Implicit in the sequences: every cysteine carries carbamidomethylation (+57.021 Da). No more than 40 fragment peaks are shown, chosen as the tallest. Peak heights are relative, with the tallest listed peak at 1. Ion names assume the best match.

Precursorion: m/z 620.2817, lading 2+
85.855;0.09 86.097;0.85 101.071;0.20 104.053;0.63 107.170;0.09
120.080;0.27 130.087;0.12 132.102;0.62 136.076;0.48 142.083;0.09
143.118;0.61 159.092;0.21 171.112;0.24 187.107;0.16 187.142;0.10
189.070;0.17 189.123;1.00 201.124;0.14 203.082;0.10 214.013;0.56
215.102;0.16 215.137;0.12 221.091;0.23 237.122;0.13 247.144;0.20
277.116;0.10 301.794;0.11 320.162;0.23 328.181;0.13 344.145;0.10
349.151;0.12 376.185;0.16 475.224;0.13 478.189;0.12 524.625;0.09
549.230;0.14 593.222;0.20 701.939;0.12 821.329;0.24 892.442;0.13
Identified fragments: 132.10 is y1 +L, 189.12 is y2 +G, 320.16 is y3 +M, 221.09 is b2 +YG, 349.15 is b3 +Q, 478.19 is b4 +E, 593.22 is b5 +D, 821.33 is b7 +ID, 171.11 is y2-18, 203.08 is b2-18, 187.11 is internal DV-28, 189.07 is internal MG, 215.10 is internal DV, 344.15 is internal DID, 86.10 is immonium L/I, 101.07 is immonium Q, 104.05 is immonium M, 136.08 is immonium Y
Sequence: YGQEDIDVMGL (prob. 99%)
Modified residues: none; Formula: C53H82N12O20S; Calculated mass: 1238.5489 Da; Mass error: -0.0 ppm; Explained intensity: 60%; Cleavages seen: 8 of 10; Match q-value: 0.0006; Observed mass: 1238.549 Da; Specificity: one end was not made by the enzyme

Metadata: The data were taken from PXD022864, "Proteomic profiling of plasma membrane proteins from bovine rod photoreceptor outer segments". Organisms in this study: Bos taurus and Mus musculus. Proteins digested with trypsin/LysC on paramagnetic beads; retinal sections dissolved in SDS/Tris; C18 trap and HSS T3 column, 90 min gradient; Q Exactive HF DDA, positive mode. The sample: material: retina serial section; section number: 3. The protein sample was treated with trypsin for digestion. Instrument: Q Exactive HF (fragmentation by HCD).